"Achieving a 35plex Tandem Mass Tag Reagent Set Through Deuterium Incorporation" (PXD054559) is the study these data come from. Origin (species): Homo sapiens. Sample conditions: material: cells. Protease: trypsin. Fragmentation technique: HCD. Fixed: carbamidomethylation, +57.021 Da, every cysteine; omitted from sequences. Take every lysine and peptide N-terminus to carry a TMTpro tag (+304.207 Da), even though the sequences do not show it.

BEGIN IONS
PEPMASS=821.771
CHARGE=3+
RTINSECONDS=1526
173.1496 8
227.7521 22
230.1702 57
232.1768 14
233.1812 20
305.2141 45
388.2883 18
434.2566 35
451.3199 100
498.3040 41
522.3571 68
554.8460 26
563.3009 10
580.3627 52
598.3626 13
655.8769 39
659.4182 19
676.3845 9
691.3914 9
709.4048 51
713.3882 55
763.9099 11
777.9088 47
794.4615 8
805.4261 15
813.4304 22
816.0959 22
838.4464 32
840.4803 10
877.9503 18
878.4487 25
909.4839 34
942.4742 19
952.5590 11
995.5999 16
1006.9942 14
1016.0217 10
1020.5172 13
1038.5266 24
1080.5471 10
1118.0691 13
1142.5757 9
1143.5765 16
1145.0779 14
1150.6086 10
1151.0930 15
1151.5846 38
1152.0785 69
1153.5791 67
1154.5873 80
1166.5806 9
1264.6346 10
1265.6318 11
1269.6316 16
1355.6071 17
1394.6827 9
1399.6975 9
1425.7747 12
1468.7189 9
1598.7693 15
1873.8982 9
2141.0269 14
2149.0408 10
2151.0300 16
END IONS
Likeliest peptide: EKEISDDEAEEEK - 98%
Modifications: only the fixed ones
Theoretical neutral mass: 2462.2846 Da
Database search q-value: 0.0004
Protein's organism: Homo sapiens
Peak identities: 451.3199 (y1), 580.3627 (y2), 709.4048 (y3), 838.4464 (y4), 909.4839 (y5), 1038.5266 (y6), 1355.6071 (y9), 434.2566 (b1), 995.5999 (b3), 498.3040 (b3^2+), 554.8460 (b4^2+), 598.3626 (b5^2+), 655.8769 (b6^2+), 1425.7747 (b7), 713.3882 (b7^2+), 777.9088 (b8^2+), 813.4304 (b9^2+), 877.9503 (b10^2+), 942.4742 (b11^2+), 1006.9942 (b12^2+), 691.3914 (y3-H2O), 1020.5172 (y6-H2O), 816.0959 (precursor-NH3^3+), 305.2141 (whole tag), 878.4487 (b10^2+ 13C)